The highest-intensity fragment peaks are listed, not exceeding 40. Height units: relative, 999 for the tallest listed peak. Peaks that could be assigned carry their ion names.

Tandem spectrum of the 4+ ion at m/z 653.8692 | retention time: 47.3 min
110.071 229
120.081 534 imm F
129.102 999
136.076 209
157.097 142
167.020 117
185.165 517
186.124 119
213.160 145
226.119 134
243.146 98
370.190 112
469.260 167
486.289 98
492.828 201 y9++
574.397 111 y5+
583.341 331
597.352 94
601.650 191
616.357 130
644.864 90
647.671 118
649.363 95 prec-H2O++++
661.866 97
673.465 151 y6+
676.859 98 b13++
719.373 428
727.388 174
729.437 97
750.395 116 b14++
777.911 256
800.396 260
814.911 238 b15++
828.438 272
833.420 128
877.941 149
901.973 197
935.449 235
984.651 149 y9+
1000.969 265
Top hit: SNGKPRDNKQAGVFEPTIVKVKSL [tentative]
Precursor neutral mass: 2611.448 Da

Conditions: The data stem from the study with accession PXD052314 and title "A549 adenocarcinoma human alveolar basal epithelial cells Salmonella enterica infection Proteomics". The study covers Escherichia coli and Homo sapiens. The study asks whether proteasome-derived peptides act as antimicrobial defense peptides and how proteasome composition changes during bacterial infection. A549 lung epithelial cells were infected with Salmonella enterica for 1 or 4 hours in triplicate and analysed by whole-cell shotgun proteomics, peptidomics of proteasome-derived peptides (MAPP) and proteasome pull-down proteomics. Recorded for this sample: strain: A549; material: cells. Take into account that no protease digestion was applied to these peptides. Recorded with HCD fragmentation (instrument: Orbitrap Exploris 480).